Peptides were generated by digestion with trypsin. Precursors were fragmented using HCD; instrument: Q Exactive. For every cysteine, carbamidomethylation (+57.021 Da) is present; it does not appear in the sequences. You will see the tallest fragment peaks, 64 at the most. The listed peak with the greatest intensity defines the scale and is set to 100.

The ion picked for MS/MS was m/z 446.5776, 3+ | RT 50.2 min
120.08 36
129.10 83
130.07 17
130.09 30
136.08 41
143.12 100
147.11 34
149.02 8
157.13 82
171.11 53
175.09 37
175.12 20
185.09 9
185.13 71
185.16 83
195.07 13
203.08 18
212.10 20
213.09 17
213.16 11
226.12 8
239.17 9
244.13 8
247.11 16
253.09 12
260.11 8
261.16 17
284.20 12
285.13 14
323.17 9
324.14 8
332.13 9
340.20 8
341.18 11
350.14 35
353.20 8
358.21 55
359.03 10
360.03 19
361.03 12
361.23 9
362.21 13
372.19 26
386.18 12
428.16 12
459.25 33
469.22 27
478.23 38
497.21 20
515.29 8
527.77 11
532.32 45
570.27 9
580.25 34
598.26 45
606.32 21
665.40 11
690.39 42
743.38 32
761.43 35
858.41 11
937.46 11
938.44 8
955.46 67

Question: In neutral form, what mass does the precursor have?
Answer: The m/z less the proton mass (1.00728), all multiplied by 3, is 1336.711 Da.

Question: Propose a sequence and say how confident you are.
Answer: VAIVPDHFTPNK (almost certain)

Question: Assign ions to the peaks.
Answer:
mz,ion
147.11,y1
261.16,y2
358.21,y3
459.25,y4
606.32,y5
743.38,y6
372.19,y6 2+
858.41,y7
955.46,y8
478.23,y8 2+
527.77,y9 2+
171.11,b2
284.20,b3
129.10,y1-H2O
130.09,y1-NH3
244.13,y2-NH3
340.20,y3-H2O
341.18,y3-NH3
937.46,y8-H2O
938.44,y8-NH3
143.12,a2
350.14,internal PDH
386.18,internal HFT
497.21,internal PDHF
598.26,internal PDHFT
120.08,F immonium